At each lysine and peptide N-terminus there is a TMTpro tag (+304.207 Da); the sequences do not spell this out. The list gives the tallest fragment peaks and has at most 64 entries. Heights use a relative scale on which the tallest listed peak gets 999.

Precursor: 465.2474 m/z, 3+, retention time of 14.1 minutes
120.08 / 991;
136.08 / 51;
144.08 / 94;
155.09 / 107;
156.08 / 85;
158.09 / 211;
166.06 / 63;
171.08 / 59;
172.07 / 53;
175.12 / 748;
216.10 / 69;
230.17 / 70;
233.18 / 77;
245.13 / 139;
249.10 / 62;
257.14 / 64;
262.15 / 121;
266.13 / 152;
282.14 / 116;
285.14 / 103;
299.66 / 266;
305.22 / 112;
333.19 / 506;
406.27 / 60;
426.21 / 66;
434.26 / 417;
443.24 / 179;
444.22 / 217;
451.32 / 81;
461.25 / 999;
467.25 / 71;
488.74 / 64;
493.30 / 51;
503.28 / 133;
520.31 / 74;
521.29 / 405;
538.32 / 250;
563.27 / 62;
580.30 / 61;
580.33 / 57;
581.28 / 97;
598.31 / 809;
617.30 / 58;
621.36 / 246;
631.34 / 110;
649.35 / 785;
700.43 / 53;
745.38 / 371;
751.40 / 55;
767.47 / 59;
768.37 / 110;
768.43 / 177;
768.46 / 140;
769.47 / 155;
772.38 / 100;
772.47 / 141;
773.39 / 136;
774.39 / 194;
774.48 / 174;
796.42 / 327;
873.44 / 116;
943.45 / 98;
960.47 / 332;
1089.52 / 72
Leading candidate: ESQFHQASR
Confidence in the match: 99%
Modifications: only the fixed ones; Calculated monoisotopic mass: 1392.7071 Da; Precursor error: +9.5 ppm; Intensity explained: 76%; Bonds covered: 8 of 8; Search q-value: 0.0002; Protein match: IQ motif and SEC7 domain-containing protein 2 (Iqsec2, Q5DU25); Taxon: Mus musculus; Stretches of unproven order: none
Peak identities:
  120.08 immonium F
  158.09 y1-NH3
  175.12 y1
  216.10 SQ internal
  245.13 y2-NH3
  257.14 FH-CO internal
  262.15 y2
  266.13 HQ internal
  285.14 FH internal
  299.66 y5++
  305.22 whole tag
  333.19 y3
  406.27 a1
  434.26 b1
  443.24 y4-H2O
  444.22 y4-NH3
  461.25 y4
  467.25 b5++
  493.30 a2
  503.28 b2-H2O
  521.29 b2
  580.30 y5-H2O
  581.28 y5-NH3
  598.31 y5
  621.36 a3
  631.34 b3-H2O
  649.35 b3
  745.38 y6
  768.43 a4
  796.42 b4
  873.44 y7
  943.45 y8-NH3
  960.47 y8

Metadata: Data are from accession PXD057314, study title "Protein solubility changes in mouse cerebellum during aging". This sample is of Mus musculus origin. The sample: run type: fraction series; material: cerebellum; fraction: 42. Peptides were generated by digestion with trypsin. Acquired on Orbitrap Exploris 480 with HCD.